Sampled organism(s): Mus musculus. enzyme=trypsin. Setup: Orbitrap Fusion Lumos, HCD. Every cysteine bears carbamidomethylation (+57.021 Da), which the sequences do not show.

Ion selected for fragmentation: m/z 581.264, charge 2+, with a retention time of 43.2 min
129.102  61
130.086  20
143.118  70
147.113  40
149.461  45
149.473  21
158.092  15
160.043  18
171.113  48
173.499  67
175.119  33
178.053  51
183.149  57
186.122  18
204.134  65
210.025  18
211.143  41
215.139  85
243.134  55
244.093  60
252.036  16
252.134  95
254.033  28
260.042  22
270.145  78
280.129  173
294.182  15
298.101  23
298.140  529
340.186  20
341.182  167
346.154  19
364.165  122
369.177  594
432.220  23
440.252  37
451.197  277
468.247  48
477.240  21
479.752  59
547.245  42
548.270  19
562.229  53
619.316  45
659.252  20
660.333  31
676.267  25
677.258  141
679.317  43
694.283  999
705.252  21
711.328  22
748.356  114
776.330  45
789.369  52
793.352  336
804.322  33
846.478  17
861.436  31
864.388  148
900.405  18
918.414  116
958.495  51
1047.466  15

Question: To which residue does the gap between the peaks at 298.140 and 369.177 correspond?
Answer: The distance between the peaks is 71.037, which fits the residue mass of alanine (A), 71.037.

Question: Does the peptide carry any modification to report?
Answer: Yes. Reportable: cyclisation to pyroglutamate on the N-terminus.

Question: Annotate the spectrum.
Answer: 147.113 y1 +K, 204.134 y2 +G, 364.165 y3 +C, 451.197 y4 +S, 694.283 y6 +NE, 793.352 y7 +V, 864.388 y8 +A, 298.140 b3 +[-17.0265]-QSV, 369.177 b4 +A, 468.247 b5 +V, 711.328 b7 +NE, 129.102 y1-H2O, 130.086 y1-NH3, 186.122 y2-H2O, 346.154 y3-H2O, 562.229 y5-H2O, 676.267 y6-H2O, 677.258 y6-NH3, 776.330 y7-NH3, 280.129 b3-H2O, 270.145 a3, 341.182 a4, 440.252 a5, 143.118 VA-CO internal, 171.113 VA internal, 244.093 NE internal

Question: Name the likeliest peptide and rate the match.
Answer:
- [-17.0265]-QSVAVNESCGK (prob. 0.99)
Further peaks fit a co-eluting peptide: TTPIEAASSGAR, charge 2, m/z 580.80; its peaks: 175.119 y1, 477.240 y5, 619.316 y7, 748.356 y8, 958.495 y10